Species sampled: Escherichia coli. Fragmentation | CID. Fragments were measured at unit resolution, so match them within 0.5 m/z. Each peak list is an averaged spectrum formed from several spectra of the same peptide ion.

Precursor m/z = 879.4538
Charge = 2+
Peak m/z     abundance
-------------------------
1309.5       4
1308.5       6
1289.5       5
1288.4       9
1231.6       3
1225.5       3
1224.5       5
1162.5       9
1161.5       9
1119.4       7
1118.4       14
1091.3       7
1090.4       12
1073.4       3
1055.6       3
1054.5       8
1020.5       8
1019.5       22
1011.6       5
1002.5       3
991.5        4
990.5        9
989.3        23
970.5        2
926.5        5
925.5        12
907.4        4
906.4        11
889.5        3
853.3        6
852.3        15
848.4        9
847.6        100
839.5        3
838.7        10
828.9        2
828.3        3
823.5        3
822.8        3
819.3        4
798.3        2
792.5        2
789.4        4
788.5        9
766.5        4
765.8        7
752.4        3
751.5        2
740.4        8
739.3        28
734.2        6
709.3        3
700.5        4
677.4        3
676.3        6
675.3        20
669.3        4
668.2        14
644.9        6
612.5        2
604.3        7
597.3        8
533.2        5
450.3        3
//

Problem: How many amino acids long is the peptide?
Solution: A total of 15 residues.

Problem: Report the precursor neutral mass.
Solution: From (m/z − 1.00728) × 2 we get 1756.893 Da.

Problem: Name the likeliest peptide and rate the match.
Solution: LNLEGLEHIAAFM[Oxidation]QR [almost certain, 99%]

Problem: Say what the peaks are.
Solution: 597.3 (y4), 668.2 (y5), 669.3 (y5 M+1), 739.3 (y6), 740.4 (y6 M+1), 752.4 (b7-NH3), 852.3 (y7), 853.3 (y7 M+1), 906.4 (b8), 907.4 (b8 M+1), 989.3 (y8), 1002.5 (b9-NH3), 1019.5 (b9), 1020.5 (b9 M+1), 1073.4 (b10-NH3), 1090.4 (b10), 1091.3 (b10 M+1), 1118.4 (y9), 1119.4 (y9 M+1), 1161.5 (b11), 1231.6 (y10), 1288.4 (y11), 1289.5 (y11 M+1), 1308.5 (b12), 1309.5 (b12 M+1)

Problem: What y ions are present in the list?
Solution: y4, y5, y6, y7, y8, y9, y10 and y11.